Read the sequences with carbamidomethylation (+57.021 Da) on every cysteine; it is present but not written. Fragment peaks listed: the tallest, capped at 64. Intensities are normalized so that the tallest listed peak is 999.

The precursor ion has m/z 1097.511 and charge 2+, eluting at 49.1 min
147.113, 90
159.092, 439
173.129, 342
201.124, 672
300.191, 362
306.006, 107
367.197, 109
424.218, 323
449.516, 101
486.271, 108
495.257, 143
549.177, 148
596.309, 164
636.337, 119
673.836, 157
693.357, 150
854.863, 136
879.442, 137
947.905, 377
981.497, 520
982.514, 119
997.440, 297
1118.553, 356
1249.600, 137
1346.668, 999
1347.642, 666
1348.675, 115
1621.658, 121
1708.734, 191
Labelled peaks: y1 (147.113), Imm-W (159.092), a2 (173.129), b2 (201.124), b3 (300.191), y3 (367.197), y4 (424.218), b4 (486.271), y5 (495.257), int(WSCD) (549.177), y6 (596.309), y13²⁺ (673.836), y16²⁺ (854.863), y17²⁺ (947.905), y10 (981.497), y18²⁺ (997.440), y11 (1118.553), y12 (1249.600), y13 (1346.668), y16 (1708.734)
Proposed peptide: TVVWSCDPMHGNTITAGGYK (0.99)
Calculated mass: 2192.9983 Da; Bonds covered: 12 of 19; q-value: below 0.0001; Protein match: Phospho-2-dehydro-3-deoxyheptonate aldolase (dhs, Q57DB6); Location: 345-364; Precursor neutral mass: 2193.007 Da

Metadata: The sample was prepared from Brucella abortus. Conditions of this sample: strain: 104-M; material: cells. The protease here was trypsin. For these measurements the instrument was Q Exactive.